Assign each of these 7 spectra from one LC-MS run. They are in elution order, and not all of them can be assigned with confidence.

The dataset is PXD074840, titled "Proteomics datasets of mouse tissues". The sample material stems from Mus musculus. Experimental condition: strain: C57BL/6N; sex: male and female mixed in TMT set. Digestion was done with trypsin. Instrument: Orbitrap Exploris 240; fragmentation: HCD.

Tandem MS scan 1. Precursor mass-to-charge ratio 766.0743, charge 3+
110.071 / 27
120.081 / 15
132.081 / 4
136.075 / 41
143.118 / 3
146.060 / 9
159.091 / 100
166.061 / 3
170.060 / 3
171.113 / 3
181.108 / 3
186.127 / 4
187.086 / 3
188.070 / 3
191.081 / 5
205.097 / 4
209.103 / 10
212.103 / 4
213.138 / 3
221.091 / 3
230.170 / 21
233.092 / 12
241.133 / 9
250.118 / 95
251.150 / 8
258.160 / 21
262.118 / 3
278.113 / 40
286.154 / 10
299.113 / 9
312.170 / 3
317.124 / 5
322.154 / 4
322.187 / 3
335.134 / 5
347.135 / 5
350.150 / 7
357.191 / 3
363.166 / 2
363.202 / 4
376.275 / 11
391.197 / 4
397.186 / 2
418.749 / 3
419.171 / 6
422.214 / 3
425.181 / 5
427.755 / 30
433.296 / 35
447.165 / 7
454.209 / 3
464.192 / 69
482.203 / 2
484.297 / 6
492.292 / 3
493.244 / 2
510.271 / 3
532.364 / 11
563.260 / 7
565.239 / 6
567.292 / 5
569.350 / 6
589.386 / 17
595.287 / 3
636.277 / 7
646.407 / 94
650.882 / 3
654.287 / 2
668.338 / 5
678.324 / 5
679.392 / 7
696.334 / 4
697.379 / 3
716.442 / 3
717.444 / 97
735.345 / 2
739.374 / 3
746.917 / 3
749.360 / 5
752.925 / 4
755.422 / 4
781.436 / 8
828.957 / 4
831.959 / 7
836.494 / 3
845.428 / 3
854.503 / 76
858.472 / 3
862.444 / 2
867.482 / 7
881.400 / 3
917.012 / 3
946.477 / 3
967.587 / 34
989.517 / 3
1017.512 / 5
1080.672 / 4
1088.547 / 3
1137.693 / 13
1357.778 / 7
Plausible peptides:
  NYWVATGFGYGIIHAGGVGK[+229.1629] [0.99]
Modifications: a TMT 6/10/11-plex tag on K20
Molecular formula: C106[13C]4H159N26[15N]O27
Calculated monoisotopic mass: 2295.2003 Da
Mass error: +0.3 ppm
Protein match: Dimethylglycine dehydrogenase, mitochondrial (Dmgdh, Q9DBT9)
Peak annotations: [(376.275, "y1 +K[+229.1629]"), (433.296, "y2 +G"), (532.364, "y3 +V"), (589.386, "y4 +G"), (646.407, "y5 +G"), (717.444, "y6 +A"), (854.503, "y7 +H"), (427.755, "y7^2"), (967.587, "y8 +I"), (484.297, "y8^2"), (1080.672, "y9 +I"), (1137.693, "y10 +G"), (569.350, "y10^2"), (650.882, "y11^2 +Y"), (1357.778, "y12 +G"), (679.392, "y12^2"), (752.925, "y13^2 +F"), (781.436, "y14^2 +G"), (831.959, "y15^2 +T"), (867.482, "y16^2 +A"), (917.012, "y17^2 +V"), (278.113, "b2 +NY"), (464.192, "b3 +W"), (563.260, "b4 +V"), (735.345, "b6 +AT"), (858.472, "y16-H2O^2"), (447.165, "b3-NH3"), (250.118, "a2"), (143.118, "int(VA-CO)"), (171.113, "int(VA)"), (181.108, "int(HA-CO)"), (205.097, "int(GF)"), (209.103, "int(HA)"), (221.091, "int(GY)"), (251.150, "int(IH)"), (258.160, "int(WV-CO)"), (262.118, "int(GFG)"), (286.154, "int(WV)"), (322.154, "int(YW-CO)"), (322.187, "int(IHA)"), (350.150, "int(YW)"), (357.191, "int(WVA)"), (363.166, "int(TGFG)"), (391.197, "int(GYGI)"), (425.181, "int(GFGY)"), (110.071, "imm H"), (120.081, "imm F"), (136.075, "imm Y"), (159.091, "imm W"), (230.170, "tag ion")]

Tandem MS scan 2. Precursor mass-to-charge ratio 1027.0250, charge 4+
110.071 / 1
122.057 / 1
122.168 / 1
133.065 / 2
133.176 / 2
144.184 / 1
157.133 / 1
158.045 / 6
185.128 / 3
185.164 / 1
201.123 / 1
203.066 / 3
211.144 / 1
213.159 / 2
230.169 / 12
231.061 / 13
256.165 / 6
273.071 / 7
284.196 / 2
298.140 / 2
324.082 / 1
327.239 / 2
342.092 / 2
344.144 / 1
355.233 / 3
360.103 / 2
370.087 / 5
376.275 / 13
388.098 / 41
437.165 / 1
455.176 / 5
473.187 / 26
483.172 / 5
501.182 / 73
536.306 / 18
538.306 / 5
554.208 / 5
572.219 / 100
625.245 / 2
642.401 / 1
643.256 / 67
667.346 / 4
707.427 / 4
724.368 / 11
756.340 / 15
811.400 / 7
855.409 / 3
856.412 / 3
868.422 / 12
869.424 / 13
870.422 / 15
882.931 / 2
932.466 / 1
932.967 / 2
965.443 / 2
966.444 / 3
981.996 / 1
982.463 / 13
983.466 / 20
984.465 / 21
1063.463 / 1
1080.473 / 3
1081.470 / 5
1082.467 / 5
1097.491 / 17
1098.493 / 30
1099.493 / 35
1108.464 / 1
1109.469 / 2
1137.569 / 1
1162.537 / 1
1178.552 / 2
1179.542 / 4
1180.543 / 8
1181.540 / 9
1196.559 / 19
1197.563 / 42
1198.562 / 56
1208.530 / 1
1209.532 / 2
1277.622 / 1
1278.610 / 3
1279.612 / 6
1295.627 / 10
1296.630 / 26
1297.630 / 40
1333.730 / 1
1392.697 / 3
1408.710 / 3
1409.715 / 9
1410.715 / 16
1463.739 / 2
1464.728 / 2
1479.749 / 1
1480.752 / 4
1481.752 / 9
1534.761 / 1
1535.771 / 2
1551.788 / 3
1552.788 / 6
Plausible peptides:
  MK[+229.1629]GYSFGHPSSVAGEVVFNTGLGGYPEALTDPAYK[+229.1629] [0.60]
Peak annotations: [(376.275, "y1 +K[+229.1629]"), (707.427, "y4 +PAY"), (1333.730, "y10"), (1392.697, "y25^2"), (1137.569, "b8"), (882.931, "b15^2"), (932.466, "b16^2 +V"), (981.996, "b17^2 +V"), (1479.749, "y11-NH3"), (1535.771, "y12-H2O"), (932.967, "y16-NH3^2"), (1296.630, "b24-NH3^2"), (110.071, "imm H"), (230.169, "tag ion")]

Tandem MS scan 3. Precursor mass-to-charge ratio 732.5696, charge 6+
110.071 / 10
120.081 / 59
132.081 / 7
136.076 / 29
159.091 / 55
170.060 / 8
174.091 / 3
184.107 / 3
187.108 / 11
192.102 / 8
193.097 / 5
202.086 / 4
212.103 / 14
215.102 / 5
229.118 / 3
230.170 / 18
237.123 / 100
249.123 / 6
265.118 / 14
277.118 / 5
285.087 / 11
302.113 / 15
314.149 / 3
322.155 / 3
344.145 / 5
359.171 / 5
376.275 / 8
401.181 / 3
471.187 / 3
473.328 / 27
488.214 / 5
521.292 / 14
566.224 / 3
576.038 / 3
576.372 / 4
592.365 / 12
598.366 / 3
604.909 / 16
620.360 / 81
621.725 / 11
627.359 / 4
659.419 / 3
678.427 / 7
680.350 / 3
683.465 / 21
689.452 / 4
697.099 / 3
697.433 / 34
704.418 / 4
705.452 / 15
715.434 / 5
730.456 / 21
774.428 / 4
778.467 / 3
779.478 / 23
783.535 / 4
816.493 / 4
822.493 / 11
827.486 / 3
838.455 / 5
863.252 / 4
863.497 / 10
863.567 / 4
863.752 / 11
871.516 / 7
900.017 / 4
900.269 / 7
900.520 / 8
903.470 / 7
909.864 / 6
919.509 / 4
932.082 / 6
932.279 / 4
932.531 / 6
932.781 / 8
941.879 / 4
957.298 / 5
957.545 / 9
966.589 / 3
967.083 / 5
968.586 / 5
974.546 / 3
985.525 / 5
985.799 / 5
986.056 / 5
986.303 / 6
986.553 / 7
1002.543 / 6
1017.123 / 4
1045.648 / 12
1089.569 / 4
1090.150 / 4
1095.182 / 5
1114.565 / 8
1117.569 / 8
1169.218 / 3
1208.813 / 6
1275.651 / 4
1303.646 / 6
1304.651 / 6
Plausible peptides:
  TYWDVEFPRPYLPNFEFVGGLHC[+57.0215]K[+229.1629]PAK[+229.1629]PLPK[+229.1629] [0.99]
Modifications: carbamidomethylation on C23, a TMT 6/10/11-plex tag on K24, a TMT 6/10/11-plex tag on K27 and a TMT 6/10/11-plex tag on K31
Molecular formula: C202[13C]12H316N45[15N]3O49S
Calculated monoisotopic mass: 4389.3745 Da
Mass error: -0.1 ppm
Protein match: UDP-glucuronosyltransferase 2A3 (Ugt2a3, Q8BWQ1)
Peak annotations: [(376.275, "y1 +K[+229.1629]"), (473.328, "y2 +P"), (683.465, "y4 +PL"), (1208.813, "y7 +PAK[+229.1629]"), (604.909, "y7^2"), (783.535, "y8^2 +K[+229.1629]"), (576.038, "y9^3 +C[+57.0215]"), (932.082, "y10^2 +H"), (621.725, "y10^3"), (659.419, "y11^3 +L"), (678.427, "y12^3 +G"), (1045.648, "y13^2 +G"), (697.433, "y13^3"), (1095.182, "y14^2 +V"), (730.456, "y14^3"), (779.478, "y15^3 +F"), (822.493, "y16^3 +E"), (871.516, "y17^3 +F"), (941.879, "y19^3 +PN"), (265.118, "b2 +TY"), (566.224, "b4 +WD"), (1117.569, "b26^3"), (237.123, "a2"), (184.107, "int(PN-CO)"), (187.108, "int(DV-CO)"), (212.103, "int(PN)"), (215.102, "int(DV)"), (229.118, "int(VE)"), (249.123, "int(EF-CO)"), (277.118, "int(EF)"), (302.113, "int(WD)"), (344.145, "int(DVE)"), (359.171, "int(PNF)"), (401.181, "int(WDV)"), (488.214, "int(PNFE)"), (627.359, "int(PRPYL)"), (110.071, "imm H"), (120.081, "imm F"), (136.076, "imm Y"), (159.091, "imm W"), (230.170, "tag ion"), (576.372, "y9^3 13C")]

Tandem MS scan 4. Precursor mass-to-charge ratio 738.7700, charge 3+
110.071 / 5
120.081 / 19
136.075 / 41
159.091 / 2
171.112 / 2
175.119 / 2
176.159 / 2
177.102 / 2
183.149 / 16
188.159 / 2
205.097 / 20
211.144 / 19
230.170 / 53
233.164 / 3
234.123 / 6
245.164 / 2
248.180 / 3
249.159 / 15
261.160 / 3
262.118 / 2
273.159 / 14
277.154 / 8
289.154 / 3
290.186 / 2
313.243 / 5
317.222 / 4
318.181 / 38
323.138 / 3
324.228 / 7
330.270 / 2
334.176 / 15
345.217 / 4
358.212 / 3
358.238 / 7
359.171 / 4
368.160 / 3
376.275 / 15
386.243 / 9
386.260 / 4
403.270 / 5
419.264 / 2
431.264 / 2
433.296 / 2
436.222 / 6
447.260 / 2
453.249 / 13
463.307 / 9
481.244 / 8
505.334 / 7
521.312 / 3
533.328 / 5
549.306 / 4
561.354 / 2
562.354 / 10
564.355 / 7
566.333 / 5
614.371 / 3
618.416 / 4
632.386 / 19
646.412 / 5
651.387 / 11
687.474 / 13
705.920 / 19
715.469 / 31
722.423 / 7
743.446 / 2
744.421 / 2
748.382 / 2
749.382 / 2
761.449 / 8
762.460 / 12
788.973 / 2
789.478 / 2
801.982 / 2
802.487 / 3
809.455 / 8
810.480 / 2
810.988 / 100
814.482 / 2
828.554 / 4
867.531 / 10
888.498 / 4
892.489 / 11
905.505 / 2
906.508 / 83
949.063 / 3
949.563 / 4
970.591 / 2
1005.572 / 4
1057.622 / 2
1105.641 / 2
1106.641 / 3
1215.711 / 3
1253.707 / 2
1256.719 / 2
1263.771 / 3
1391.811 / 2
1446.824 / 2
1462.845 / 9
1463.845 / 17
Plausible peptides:
  FGLYLPLFK[+229.1629]PSASTSK[+229.1629] [0.99]
Modifications: a TMT 6/10/11-plex tag on K9 and a TMT 6/10/11-plex tag on K16
Molecular formula: C101[13C]8H170N20[15N]2O26
Calculated monoisotopic mass: 2213.2866 Da
Mass error: +0.7 ppm
Protein match: Electrogenic aspartate/glutamate antiporter SLC25A13, mitochondrial (Slc25a13, Q9QXX4)
Peak annotations: [(376.275, "y1 +K[+229.1629]"), (463.307, "y2 +S"), (564.355, "y3 +T"), (651.387, "y4 +S"), (722.423, "y5 +A"), (809.455, "y6 +S"), (906.508, "y7 +P"), (1263.771, "y8 +K[+229.1629]"), (632.386, "y8^2"), (705.920, "y9^2 +F"), (762.460, "y10^2 +L"), (810.988, "y11^2 +P"), (867.531, "y12^2 +L"), (949.063, "y13^2 +Y"), (205.097, "b2 +FG"), (318.181, "b3 +L"), (481.244, "b4 +Y"), (888.498, "y7-H2O"), (801.982, "y11-H2O^2"), (177.102, "a2"), (290.186, "a3"), (453.249, "a4"), (171.112, "int(GL)"), (183.149, "int(LP-CO)"), (211.144, "int(LP)"), (233.164, "int(LF-CO)"), (249.159, "int(LY-CO)"), (261.160, "int(LF)"), (277.154, "int(LY)"), (324.228, "int(LPL)"), (334.176, "int(GLY)"), (358.212, "int(PLF)"), (447.260, "int(GLYL)"), (505.334, "int(FK[+229.1629])"), (618.416, "int(LFK[+229.1629])"), (715.469, "int(PLFK[+229.1629])"), (120.081, "imm F"), (136.075, "imm Y"), (230.170, "tag ion"), (802.487, "y11-H2O^2 13C"), (949.563, "y13^2 13C")]

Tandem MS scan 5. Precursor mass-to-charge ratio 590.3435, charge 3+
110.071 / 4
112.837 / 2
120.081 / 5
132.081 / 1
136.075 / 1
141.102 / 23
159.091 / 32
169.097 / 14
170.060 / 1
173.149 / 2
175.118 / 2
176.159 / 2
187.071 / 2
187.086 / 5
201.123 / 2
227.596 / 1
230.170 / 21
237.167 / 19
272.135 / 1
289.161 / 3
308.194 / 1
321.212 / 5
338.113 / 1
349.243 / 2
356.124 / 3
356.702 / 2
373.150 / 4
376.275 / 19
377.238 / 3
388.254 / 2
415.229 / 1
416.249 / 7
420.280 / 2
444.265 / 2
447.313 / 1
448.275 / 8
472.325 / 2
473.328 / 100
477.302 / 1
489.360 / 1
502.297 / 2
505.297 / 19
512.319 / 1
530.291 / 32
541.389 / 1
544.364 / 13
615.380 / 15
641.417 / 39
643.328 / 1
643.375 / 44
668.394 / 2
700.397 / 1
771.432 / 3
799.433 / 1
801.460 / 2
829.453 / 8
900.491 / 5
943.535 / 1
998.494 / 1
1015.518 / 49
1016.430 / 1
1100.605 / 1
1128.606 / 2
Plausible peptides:
  [+229.1629]-WNIWADIPAPK[+229.1629] [0.99]
Modifications: a TMT 6/10/11-plex tag on the N-terminus and a TMT 6/10/11-plex tag on K11
Molecular formula: C80[13C]8H131N17[15N]2O19
Calculated monoisotopic mass: 1768.0078 Da
Mass error: +0.5 ppm
Protein match: Alpha-aminoadipic semialdehyde dehydrogenase (Aldh7a1, Q9DBF1)
Peak annotations: [(376.275, "y1 +K[+229.1629]"), (473.328, "y2 +P"), (237.167, "y2^2"), (544.364, "y3 +A"), (641.417, "y4 +P"), (321.212, "y4^2"), (416.249, "b1 +[+229.1629]-W"), (530.291, "b2 +N"), (643.375, "b3 +I"), (829.453, "b4 +W"), (900.491, "b5 +A"), (1015.518, "b6 +D"), (1128.606, "b7 +I"), (998.494, "b6-NH3"), (388.254, "a1"), (502.297, "a2"), (615.380, "a3"), (801.460, "a4"), (1100.605, "a7"), (141.102, "int(PA-CO)"), (169.097, "int(PA)"), (187.071, "int(AD)"), (373.150, "int(WAD)"), (159.091, "imm W"), (230.170, "tag ion")]

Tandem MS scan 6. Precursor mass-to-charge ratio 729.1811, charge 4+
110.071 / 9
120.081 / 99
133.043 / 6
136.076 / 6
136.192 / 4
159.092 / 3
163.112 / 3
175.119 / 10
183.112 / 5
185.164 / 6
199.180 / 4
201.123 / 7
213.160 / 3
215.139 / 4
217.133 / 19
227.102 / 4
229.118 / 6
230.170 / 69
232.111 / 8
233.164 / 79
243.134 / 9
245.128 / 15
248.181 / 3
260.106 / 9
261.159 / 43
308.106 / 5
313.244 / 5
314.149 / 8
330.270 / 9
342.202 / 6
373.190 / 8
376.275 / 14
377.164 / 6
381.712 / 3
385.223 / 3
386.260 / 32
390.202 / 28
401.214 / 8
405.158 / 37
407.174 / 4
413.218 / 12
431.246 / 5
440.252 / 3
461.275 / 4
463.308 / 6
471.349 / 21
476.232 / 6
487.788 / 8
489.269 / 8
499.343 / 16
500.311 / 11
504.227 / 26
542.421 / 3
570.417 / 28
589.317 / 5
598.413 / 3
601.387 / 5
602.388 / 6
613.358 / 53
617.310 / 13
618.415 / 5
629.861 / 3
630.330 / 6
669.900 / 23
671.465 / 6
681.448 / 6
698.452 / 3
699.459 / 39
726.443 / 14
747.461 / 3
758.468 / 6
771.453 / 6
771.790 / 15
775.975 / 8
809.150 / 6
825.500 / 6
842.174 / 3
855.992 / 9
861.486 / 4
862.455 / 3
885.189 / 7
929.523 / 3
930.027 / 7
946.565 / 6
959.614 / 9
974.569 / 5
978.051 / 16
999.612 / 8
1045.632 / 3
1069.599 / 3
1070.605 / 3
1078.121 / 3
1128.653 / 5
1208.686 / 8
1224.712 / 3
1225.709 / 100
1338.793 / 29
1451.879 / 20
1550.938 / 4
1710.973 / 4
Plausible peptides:
  FLEVIK[+229.1629]PFC[+57.0215]VILPEIQK[+229.1629]PER [0.99]
Modifications: a TMT 6/10/11-plex tag on K6, carbamidomethylation on C9 and a TMT 6/10/11-plex tag on K17
Molecular formula: C132[13C]8H227N29[15N]2O33S
Calculated monoisotopic mass: 2912.6967 Da
Mass error: -0.5 ppm
Protein match: Protein transport protein Sec61 subunit alpha isoform 1 (Sec61a1, P61620)
Peak annotations: [(175.119, "y1 +R"), (401.214, "y3 +PE"), (758.468, "y4 +K[+229.1629]"), (999.612, "y6 +IQ"), (500.311, "y6^2"), (1128.653, "y7 +E"), (1225.709, "y8 +P"), (613.358, "y8^2"), (1338.793, "y9 +L"), (669.900, "y9^2"), (1451.879, "y10 +I"), (726.443, "y10^2"), (1550.938, "y11 +V"), (775.975, "y11^2"), (1710.973, "y12 +C[+57.0215]"), (855.992, "y12^2"), (929.523, "y13^2 +F"), (978.051, "y14^2 +P"), (771.453, "y15^3 +K[+229.1629]"), (809.150, "y16^3 +I"), (842.174, "y17^3 +V"), (885.189, "y18^3 +E"), (261.159, "b2 +FL"), (390.202, "b3 +E"), (489.269, "b4 +V"), (959.614, "b6 +IK[+229.1629]"), (1208.686, "y8-NH3"), (233.164, "a2"), (461.275, "a4"), (185.164, "int(VI-CO)"), (201.123, "int(EV-CO)"), (213.160, "int(VI)"), (215.139, "int(LE-CO)"), (217.133, "int(PF-CO)"), (227.102, "int(PE)"), (229.118, "int(EV)"), (232.111, "int(C[+57.0215]V-CO)"), (243.134, "int(LE)"), (245.128, "int(PF)"), (260.106, "int(C[+57.0215]V)"), (308.106, "int(FC[+57.0215])"), (342.202, "int(LEV)"), (373.190, "int(C[+57.0215]VI)"), (405.158, "int(PFC[+57.0215])"), (407.174, "int(FC[+57.0215]V)"), (471.349, "int(IK[+229.1629])"), (504.227, "int(PFC[+57.0215]V)"), (570.417, "int(VIK[+229.1629])"), (602.388, "int(K[+229.1629]PF)"), (617.310, "int(PFC[+57.0215]VI)"), (699.459, "int(EVIK[+229.1629])"), (825.500, "int(PEIQK[+229.1629])"), (120.081, "imm F"), (133.043, "imm C(cam)"), (230.170, "tag ion"), (771.790, "y15^3 13C"), (930.027, "y13^2 13C")]

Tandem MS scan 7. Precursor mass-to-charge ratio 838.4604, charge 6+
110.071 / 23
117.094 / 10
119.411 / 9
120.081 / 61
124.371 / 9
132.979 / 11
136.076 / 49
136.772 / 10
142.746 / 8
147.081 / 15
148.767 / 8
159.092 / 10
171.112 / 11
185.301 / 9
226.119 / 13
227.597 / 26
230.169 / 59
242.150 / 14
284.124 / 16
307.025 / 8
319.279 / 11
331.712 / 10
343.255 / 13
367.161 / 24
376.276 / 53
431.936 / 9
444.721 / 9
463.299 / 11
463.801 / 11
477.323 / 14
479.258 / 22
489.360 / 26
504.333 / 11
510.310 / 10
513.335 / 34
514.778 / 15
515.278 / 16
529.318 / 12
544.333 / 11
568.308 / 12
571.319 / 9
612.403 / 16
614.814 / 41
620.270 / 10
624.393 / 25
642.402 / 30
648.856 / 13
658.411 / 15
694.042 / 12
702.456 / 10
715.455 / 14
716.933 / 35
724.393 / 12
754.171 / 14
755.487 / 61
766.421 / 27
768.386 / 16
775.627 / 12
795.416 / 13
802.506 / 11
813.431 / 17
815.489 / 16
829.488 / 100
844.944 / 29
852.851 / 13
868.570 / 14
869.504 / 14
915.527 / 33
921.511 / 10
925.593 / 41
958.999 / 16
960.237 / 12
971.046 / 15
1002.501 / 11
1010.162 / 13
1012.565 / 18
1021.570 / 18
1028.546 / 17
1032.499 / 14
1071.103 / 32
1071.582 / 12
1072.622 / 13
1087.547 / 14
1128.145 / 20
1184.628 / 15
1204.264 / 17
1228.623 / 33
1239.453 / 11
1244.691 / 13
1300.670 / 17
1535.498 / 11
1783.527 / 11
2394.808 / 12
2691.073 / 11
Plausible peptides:
  [+229.1629]-IIQFASGK[+229.1629]EPQPGETVIYVAGAFDLFHIGHVDFLQEVHK[+229.1629] as its M+1 isotope [0.90]
Modifications: a TMT 6/10/11-plex tag on the N-terminus, a TMT 6/10/11-plex tag on K8 and a TMT 6/10/11-plex tag on K39
Molecular formula: C227[13C]12H362N53[15N]3O62
Calculated monoisotopic mass: 5023.7209 Da
Peak annotations: [(376.276, "y1 +K[+229.1629]"), (513.335, "y2 +H"), (612.403, "y3 +V"), (869.504, "y5 +QE"), (1244.691, "y8 +DFL"), (813.431, "y19^3"), (343.255, "b1 +[+229.1629]-I"), (802.506, "b5"), (716.933, "b9^2"), (829.488, "b11^2 +PQ"), (971.046, "b14^2 +PGE"), (1021.570, "b15^2 +T"), (1071.103, "b16^2 +V"), (1012.565, "b15-H2O^2"), (284.124, "int(PGE)"), (544.333, "int(GK[+229.1629]E)"), (110.071, "imm H"), (120.081, "imm F"), (136.076, "imm Y"), (230.169, "tag ion")]